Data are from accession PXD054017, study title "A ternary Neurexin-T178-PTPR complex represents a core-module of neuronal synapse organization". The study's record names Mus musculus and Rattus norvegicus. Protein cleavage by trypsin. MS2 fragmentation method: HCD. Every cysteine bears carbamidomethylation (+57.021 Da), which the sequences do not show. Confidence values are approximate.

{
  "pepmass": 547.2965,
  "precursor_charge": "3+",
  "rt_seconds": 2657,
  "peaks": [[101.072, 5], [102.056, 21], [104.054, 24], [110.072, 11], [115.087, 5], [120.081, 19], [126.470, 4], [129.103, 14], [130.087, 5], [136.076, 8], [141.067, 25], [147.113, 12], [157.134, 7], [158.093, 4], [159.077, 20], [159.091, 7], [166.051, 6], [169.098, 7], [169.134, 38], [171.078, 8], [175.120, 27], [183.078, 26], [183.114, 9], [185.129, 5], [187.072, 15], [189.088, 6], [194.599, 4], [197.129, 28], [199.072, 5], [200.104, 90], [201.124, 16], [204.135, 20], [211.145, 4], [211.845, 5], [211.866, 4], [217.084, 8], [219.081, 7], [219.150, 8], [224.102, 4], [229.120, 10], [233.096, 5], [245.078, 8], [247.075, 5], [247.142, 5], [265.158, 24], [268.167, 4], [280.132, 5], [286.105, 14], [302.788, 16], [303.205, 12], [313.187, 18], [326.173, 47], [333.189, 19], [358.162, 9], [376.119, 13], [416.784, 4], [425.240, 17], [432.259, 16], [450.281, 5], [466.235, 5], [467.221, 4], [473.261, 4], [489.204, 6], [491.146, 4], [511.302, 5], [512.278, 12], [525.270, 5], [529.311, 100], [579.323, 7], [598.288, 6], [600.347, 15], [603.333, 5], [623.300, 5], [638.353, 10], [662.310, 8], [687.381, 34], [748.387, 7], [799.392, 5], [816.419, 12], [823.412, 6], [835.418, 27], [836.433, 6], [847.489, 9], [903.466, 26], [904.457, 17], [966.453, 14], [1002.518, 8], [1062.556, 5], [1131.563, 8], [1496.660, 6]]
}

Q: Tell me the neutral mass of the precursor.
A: Neutral mass = 3 × (m/z − 1.00728) = 1638.868 Da.

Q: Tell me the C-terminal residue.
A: The residue is arginine (R).

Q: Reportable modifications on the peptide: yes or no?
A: None to report.

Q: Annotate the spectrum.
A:
175.120 y1
333.189 y3
432.259 y4
529.311 y5
265.158 y5^2+
600.347 y6
687.381 y7
816.419 y8
903.466 y9
1002.518 y10
1131.563 y11
200.104 b2
313.187 b3
638.353 b6
158.093 y1-17
511.302 y5-18
512.278 y5-17
799.392 y8-17
183.078 b2-17
268.167 APV internal
326.173 PVE internal
425.240 PVEV internal
101.072 Q immonium
102.056 E immonium

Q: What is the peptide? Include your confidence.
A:
#1 AQIPVEVSESAPVGTR: very strong, 99%
Another precursor seems to contribute: ADMEDLMSSKDDVGK, 3+, precursor 547.58. Ions: y1 147.113, b2 187.072, y2 204.135, y3 303.205, y7 748.387, y8 835.418, y9 966.453